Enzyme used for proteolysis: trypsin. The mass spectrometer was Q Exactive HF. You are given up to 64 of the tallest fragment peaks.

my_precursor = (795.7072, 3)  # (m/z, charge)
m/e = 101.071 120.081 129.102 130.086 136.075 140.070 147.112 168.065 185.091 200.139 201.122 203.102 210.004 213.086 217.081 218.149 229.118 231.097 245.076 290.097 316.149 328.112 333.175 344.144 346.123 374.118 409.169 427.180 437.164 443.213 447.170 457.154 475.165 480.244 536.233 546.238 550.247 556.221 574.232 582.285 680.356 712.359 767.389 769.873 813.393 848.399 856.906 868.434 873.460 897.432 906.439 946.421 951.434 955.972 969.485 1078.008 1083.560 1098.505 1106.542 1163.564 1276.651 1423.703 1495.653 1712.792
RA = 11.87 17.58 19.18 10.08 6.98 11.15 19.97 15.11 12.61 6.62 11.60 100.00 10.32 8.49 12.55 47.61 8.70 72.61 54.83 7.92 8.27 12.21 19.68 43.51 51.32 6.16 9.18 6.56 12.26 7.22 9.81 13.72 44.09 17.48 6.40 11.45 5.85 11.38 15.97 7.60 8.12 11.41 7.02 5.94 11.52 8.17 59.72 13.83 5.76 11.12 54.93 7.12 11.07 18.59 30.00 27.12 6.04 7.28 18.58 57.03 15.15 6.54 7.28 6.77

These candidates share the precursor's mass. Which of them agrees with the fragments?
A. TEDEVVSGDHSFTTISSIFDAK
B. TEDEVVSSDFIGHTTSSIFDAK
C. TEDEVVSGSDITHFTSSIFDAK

Answer: B
Matched b and y ions per candidate: 16 for A, 25 for B and 17 for C.

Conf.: 0.99
Annotation: 120.081 (F immonium), 129.102 (y_1-18), 130.086 (y_1-17), 147.112 (y_1), 200.139 (y_2-18), 201.122 (y_2-17), 203.102 (a_2), 213.086 (b_2-18), 217.081 (internal ED-28), 218.149 (y_2), 229.118 (internal EV), 231.097 (b_2), 245.076 (internal ED), 290.097 (internal SSD), 316.149 (y_3-17), 328.112 (b_3-18), 333.175 (y_3), 344.144 (internal DEV), 346.123 (b_3), 374.118 (internal EDE), 437.164 (internal SSDF), 443.213 (internal DEVV), 447.170 (a_4), 457.154 (b_4-18), 475.165 (b_4), 480.244 (y_4), 546.238 (a_5), 556.221 (b_5-18), 574.232 (b_5), 582.285 (y_11(2+)), 680.356 (y_6), 712.359 (y_13(2+)), 767.389 (y_7), 769.873 (y_14(2+)), 813.393 (y_15(2+)), 848.399 (y_16-17(2+)), 856.906 (y_16(2+)), 868.434 (y_8), 897.432 (y_17-18(2+)), 906.439 (y_17(2+)), 955.972 (y_18(2+)), 969.485 (y_9), 1078.008 (y_20(2+)), 1106.542 (y_10), 1163.564 (y_11), 1276.651 (y_12), 1423.703 (y_13), 1712.792 (y_16)